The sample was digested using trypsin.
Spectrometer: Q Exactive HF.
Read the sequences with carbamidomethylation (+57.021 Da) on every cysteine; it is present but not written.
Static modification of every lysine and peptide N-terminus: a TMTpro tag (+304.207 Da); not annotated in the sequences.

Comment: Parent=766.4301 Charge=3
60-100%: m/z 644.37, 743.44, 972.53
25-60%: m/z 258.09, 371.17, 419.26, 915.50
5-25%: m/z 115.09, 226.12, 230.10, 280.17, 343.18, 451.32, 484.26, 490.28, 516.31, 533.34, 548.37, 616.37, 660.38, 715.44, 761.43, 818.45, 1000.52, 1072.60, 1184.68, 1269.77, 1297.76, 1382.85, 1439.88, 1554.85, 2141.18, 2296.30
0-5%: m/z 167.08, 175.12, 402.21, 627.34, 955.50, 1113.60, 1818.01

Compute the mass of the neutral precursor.
2296.268 Da [(m/z − 1.00728) × 3].

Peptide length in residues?
It has 19 residues.

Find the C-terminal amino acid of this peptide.
Arginine, written R.

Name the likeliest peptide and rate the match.
NPQVPCILVGPGTGIAPFR, probability 99%

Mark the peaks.
743.44 = b4; 972.53 = y10; 644.37 = b3; 915.50 = y9; 419.26 = b1; 258.09 = internal PC; 371.17 = internal PCI; 1554.85 = y15; 1184.68 = y12; 715.44 = a4; 1000.52 = b6; 484.26 = internal PCIL; 660.38 = y6; 818.45 = y8; 230.10 = internal PC-CO; 226.12 = internal PQ; 490.28 = y4; 516.31 = b2; 616.37 = a3; 1297.76 = y13; 761.43 = y7; 1113.60 = b7; 955.50 = y10-NH3; 402.21 = y3-NH3; 627.34 = b3-NH3; 175.12 = y1